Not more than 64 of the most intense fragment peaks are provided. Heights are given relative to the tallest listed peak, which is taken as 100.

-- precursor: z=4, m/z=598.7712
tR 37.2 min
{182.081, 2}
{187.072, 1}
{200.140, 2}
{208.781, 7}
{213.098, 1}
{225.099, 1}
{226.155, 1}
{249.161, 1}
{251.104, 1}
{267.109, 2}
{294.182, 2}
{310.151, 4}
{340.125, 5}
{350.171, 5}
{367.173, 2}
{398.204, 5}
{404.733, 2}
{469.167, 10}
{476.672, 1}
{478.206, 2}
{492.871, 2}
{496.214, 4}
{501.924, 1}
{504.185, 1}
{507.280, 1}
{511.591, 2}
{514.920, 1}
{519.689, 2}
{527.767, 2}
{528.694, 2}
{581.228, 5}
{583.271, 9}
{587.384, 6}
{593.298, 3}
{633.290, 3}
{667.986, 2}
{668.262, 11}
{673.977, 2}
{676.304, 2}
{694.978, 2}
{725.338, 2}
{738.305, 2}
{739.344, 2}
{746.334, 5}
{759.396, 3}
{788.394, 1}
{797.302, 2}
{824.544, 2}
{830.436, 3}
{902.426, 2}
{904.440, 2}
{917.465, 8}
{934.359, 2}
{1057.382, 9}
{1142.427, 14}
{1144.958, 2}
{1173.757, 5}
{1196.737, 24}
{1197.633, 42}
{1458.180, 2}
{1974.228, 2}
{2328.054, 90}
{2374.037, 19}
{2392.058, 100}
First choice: MARLTWASHEKM(+15.99)HEGDEGPGH
Chance of being right: 90%
Matched intensity: 33%
Backbone bonds with an ion: 12 of 20
Source protein: Protein S100-A9 (S100A9, P06702)
Residues the ladder does not order: M1-W6, E10-M12, G15-D16
Peak labels: y2 213.098; y3 310.151; y4 367.173; y5-H2O 478.206; y5 496.214; b9^2 527.767; y7 668.262; b18^3 694.978; y13^2 738.305; b20^3 746.334; b6 759.396; y8 797.302; b7 830.436; b8 917.465; y9 934.359; parent 2392.058

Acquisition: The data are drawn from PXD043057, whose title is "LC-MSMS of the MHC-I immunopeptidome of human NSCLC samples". Organism: Homo sapiens. Sample conditions: material: lung tumor tissue; clinical group: non-small cell lung carcinoma; extract: MHC class I immunoprecipitation (W6/32), eluted peptides. No digest: the peptides were measured without adding a protease. Mass spectrometer: orbitrap.